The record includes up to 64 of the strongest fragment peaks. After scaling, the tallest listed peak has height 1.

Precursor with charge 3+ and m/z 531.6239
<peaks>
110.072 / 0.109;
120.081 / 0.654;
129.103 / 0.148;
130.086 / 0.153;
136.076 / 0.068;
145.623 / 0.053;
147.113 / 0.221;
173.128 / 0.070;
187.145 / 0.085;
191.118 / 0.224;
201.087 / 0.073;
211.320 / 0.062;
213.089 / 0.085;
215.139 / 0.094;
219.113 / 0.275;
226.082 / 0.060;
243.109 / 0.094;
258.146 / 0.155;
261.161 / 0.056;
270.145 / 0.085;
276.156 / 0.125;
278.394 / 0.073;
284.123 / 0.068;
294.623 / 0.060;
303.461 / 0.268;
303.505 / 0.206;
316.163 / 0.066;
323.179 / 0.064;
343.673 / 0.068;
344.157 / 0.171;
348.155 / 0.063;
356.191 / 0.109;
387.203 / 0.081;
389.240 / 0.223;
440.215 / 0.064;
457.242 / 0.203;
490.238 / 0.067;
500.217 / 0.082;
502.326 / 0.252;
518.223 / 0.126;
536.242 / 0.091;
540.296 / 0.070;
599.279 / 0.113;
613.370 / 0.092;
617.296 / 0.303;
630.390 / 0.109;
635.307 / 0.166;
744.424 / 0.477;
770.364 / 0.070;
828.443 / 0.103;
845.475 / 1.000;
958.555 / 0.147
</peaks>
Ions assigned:
845.475  y(7)
120.081  immonium F
744.424  y(6)
617.296  b(6)-H2O
219.113  b(2)
502.326  y(4)
191.118  a(2)
389.240  y(3)
147.113  y(1)
457.242  int(ITNQ)
344.157  int(TNQ)
635.307  b(6)
258.146  y(2)-H2O
130.086  y(1)-NH3
129.103  y(1)-H2O
958.555  y(8)
518.223  b(5)-H2O
276.156  y(2)
356.191  int(NQL)
630.390  y(5)
828.443  y(7)-NH3
243.109  int(NQ)
215.139  int(IT)
536.242  b(5)
187.145  int(IT-CO)
201.087  int(AE)
348.155  b(3)
ID: FAETSVITNQLLEK
Est. probability: 0.99
Error: +2.6 ppm
Intensity explained: 73%
Bond coverage: 11 of 13
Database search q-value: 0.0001
Organism: Drosophila melanogaster
Order taken from the database: F1-A2, T4-S5

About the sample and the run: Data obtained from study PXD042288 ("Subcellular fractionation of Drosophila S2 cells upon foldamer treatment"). The sample is from Drosophila melanogaster. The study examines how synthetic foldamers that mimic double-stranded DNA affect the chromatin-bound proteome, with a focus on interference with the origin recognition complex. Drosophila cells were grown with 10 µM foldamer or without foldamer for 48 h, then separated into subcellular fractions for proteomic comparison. The sample: material: cultured cells; medium: Schneider's Drosophila medium; time: 48 h. Proteolysis: trypsin. The instrument in this experiment was Q Exactive HF; ions were fragmented by HCD.